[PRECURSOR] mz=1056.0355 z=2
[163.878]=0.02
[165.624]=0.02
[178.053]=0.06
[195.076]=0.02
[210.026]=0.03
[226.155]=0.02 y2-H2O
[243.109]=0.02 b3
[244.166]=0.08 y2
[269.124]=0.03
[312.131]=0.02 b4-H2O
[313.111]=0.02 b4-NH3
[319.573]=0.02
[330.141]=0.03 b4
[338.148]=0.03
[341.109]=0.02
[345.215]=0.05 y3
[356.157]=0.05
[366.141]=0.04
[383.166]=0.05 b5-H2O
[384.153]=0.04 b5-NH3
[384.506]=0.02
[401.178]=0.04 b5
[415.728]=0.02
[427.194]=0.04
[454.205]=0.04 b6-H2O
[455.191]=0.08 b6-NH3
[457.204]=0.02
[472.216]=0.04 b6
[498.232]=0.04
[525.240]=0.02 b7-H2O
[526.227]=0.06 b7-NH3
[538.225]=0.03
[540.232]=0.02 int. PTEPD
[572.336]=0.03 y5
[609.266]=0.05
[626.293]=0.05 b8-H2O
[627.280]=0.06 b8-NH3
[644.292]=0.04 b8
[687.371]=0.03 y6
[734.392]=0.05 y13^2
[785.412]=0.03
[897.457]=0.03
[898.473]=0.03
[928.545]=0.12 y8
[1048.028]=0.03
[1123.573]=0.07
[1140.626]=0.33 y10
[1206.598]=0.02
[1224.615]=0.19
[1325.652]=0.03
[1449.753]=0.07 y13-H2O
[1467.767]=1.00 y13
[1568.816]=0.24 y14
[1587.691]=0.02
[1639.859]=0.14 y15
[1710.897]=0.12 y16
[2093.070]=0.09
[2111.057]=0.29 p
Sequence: AGNSAAATPTEPDLKDQVTPK (99%)
Formula: C89H147N25O34 | Calculated mass: 2110.0542 Da | Precursor error: +1.1 ppm | Share of listed intensity explained: 74% | Backbone bonds with an ion: 12 of 20 | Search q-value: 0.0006 | Protein: 28S rRNA (cytosine-C(5))-methyltransferase (Nop2, Q922K7) | Observed mass: 2110.056 Da | Peptide ends: one end was not made by the enzyme

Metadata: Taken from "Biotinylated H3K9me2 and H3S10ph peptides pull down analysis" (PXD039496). In terms of species, the sample is from Mus musculus. Sample conditions: strain: EGFP-SSC cell line; material: spermatogonial stem cell lysate; treatment: H3S10ph peptide bait; time: 48 h differentiation co-culture; extract: biotin-streptavidin peptide pull-down, on-bead digest. Proteolysis: trypsin. The data come from Orbitrap Fusion Lumos. Fragments with a clear isotope pattern were recalculated as singly charged ions.